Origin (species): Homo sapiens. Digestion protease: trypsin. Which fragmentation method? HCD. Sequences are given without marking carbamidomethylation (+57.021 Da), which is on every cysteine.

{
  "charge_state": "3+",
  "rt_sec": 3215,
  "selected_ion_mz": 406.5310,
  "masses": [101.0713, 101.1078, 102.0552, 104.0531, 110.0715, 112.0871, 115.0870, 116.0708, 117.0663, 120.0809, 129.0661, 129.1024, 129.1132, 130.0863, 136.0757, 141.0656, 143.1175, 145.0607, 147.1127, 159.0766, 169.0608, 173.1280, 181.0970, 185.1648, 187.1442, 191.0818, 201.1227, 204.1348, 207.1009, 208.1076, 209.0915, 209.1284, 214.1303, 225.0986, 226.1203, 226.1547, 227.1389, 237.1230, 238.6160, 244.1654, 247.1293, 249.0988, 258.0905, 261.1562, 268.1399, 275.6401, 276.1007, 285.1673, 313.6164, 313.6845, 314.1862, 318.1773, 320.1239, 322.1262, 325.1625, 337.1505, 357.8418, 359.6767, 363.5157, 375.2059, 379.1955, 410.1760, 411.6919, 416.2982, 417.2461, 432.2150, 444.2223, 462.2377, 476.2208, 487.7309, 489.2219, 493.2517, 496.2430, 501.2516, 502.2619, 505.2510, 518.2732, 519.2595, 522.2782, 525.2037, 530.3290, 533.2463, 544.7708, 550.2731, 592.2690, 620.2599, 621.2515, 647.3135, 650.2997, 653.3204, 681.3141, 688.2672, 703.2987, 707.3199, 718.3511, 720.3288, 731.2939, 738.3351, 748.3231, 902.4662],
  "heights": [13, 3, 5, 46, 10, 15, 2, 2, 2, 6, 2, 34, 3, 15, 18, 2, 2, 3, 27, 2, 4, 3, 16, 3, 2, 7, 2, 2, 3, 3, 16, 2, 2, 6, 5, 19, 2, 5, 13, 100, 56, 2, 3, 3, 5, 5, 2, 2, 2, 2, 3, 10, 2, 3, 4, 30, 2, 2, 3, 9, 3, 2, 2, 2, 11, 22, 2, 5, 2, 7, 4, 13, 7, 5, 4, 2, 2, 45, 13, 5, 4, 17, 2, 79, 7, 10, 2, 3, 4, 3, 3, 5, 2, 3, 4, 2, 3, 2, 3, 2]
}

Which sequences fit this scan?
EPQRGMGSMPK
Match confidence: 0.99

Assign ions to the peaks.
Imm-Q: 101.07
Imm-K: 101.11
a1: 102.06
Imm-M: 104.05
Imm-R-NH3: 112.09
internal GS-CO: 117.07
y1-H2O: 129.10
Imm-R: 129.11
y1-NH3: 130.09
internal GS: 145.06
y1: 147.11
b2-H2O: 209.09
internal RG: 214.13
internal PQ: 226.12
y2-H2O: 226.15
y2-NH3: 227.14
y2: 244.17
b4-H2O(2+): 247.13
internal MGS-H2O: 258.09
b5-H2O(2+): 275.64
internal MGS: 276.10
internal QR: 285.17
b3-H2O: 337.15
y10(3+): 363.52
y3: 375.21
y8(2+): 432.22
y4-H2O: 444.22
y4: 462.24
y9-NH3(2+): 487.73
b4-H2O: 493.25
y9(2+): 496.24
y5-H2O: 501.25
y5: 519.26
y10(2+): 544.77
b5-H2O: 550.27
y6: 650.30
b6-H2O: 681.31
y7: 707.32
b7-H2O: 738.34